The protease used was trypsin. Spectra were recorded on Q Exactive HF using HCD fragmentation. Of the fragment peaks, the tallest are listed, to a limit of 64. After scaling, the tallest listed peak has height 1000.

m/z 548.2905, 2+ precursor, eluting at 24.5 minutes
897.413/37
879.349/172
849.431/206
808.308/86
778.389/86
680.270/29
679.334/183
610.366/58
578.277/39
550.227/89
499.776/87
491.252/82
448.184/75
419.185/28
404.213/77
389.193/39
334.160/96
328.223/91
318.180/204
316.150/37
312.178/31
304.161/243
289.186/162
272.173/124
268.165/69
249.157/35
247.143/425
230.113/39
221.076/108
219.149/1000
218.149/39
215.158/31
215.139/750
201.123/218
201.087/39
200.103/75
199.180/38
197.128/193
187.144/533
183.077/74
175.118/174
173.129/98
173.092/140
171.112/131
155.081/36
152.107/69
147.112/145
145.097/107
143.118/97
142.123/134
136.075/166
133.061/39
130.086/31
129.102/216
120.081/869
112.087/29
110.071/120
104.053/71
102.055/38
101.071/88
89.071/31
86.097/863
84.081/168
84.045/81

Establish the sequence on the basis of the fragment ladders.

Converting the precursor at m/z 548.2905 (2+) to neutral mass gives 1094.566 Da.

Beginning at water plus a proton (19.018), read the y ions from the C-terminus:
y1 147.112: +128.094 = K
y2 218.149: +71.037 = A
y3 289.186: +71.037 = A
y4 404.213: +115.027 = perhaps D
y6 578.277: +174.064 = maybe A + C, or S + S; order not shown
y8 778.389: +200.112 = maybe L/I + S, or T + V; order not shown
y9 849.431: +71.042 = A
Gap from the last y ion to MH+: 246.14 = maybe F + V; order not shown

b series (read from the N-terminus; start 1.007, a proton):
b2 247.143: +246.136 = maybe F + V; order not shown
b3 318.180: +71.037 = A

From these steps alone: {246.136}A{200.112}{174.064}{115.027}AAK.

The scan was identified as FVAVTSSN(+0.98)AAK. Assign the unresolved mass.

- FV: calculated 246.137, observed 246.136
- VT: calculated 200.116, observed 200.112
- SS: calculated 174.064, observed 174.064
- N(+0.98): calculated 115.027, observed 115.027
Calculated mass 1094.561 Da; observed 1094.566 Da.

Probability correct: 99%
Fragment annotation:
m/z 84.081: Imm-K-NH3
m/z 120.081: Imm-F
m/z 129.102: y1-H2O
m/z 130.086: y1-NH3
m/z 147.112: y1
m/z 201.123: y2-NH3
m/z 218.149: y2
m/z 219.149: a2
m/z 247.143: b2
m/z 289.186: y3
m/z 318.180: b3
m/z 404.213: y4
m/z 578.277: y6
m/z 778.389: y8
m/z 849.431: y9